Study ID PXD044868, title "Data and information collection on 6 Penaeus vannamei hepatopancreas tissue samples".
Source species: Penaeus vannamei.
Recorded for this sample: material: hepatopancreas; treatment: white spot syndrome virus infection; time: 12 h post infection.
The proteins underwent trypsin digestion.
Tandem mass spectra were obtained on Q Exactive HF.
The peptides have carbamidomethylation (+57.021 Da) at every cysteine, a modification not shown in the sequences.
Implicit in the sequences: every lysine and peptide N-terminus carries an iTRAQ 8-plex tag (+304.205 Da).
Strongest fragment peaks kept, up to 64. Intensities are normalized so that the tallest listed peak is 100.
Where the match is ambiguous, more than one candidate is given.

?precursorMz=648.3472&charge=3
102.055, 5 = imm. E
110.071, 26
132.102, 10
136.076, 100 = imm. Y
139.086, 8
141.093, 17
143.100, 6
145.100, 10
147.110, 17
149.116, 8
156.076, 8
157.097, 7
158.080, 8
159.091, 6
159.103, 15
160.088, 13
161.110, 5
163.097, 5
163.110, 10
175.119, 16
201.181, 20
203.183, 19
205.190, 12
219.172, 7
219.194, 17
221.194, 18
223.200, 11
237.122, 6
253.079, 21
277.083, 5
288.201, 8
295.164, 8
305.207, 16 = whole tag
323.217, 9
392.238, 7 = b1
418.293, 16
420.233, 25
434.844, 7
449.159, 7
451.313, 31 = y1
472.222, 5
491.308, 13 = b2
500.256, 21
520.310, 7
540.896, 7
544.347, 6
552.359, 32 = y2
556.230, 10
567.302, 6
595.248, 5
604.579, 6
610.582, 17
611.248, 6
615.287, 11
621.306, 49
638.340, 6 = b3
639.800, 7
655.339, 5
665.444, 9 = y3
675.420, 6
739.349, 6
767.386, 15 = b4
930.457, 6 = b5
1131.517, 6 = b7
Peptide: SVM(ox)EYSNFLTK (prob. 0.99)
Calculated monoisotopic mass: 1942.0331 Da
Matched intensity: 29%
Bonds covered: 9 of 10
Observed mass: 1942.020 Da
Termini: one end was not made by the enzyme